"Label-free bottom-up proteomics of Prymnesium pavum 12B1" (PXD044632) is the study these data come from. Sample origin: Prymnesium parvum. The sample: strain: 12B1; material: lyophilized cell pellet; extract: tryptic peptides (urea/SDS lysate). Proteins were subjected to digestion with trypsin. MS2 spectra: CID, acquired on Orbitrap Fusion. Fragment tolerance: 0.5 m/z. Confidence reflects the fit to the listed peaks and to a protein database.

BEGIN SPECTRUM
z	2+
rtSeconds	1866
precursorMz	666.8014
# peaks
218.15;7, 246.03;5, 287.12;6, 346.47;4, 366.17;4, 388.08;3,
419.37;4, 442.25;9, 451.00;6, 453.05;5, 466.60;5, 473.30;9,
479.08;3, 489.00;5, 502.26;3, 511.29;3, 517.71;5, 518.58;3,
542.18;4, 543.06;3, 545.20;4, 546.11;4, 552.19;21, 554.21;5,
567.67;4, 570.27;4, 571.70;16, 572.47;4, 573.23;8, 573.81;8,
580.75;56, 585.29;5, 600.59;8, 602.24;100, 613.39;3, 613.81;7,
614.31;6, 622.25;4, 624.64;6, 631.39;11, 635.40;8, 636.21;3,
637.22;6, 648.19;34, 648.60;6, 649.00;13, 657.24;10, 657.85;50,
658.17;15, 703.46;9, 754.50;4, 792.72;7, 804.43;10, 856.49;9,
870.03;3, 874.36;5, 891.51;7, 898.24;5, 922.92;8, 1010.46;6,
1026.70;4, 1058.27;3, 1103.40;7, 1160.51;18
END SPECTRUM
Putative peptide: ATGPDSTDDNLAR, probability 0.99
Mods: none | Explained intensity: 36% | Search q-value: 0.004 | From protein: PKZILLA-1 giant polyketide synthase (PKZILLA-1, A0AB34IYJ6) | Position in protein: 15082-15094 | Order not shown by the fragments: P4-D5, N10-R13
Explained peaks: 473.30 = y4, 703.46 = y6, 804.43 = y7, 891.51 = y8, 552.19 = y10^2, 1160.51 = y11, 580.75 = y11^2, 631.39 = y12^2, 442.25 = b5, 570.27 = y5-H2O, 874.36 = y8-NH3, 571.70 = y11-H2O^2, 511.29 = b6-H2O, 657.85 = precursor-H2O^2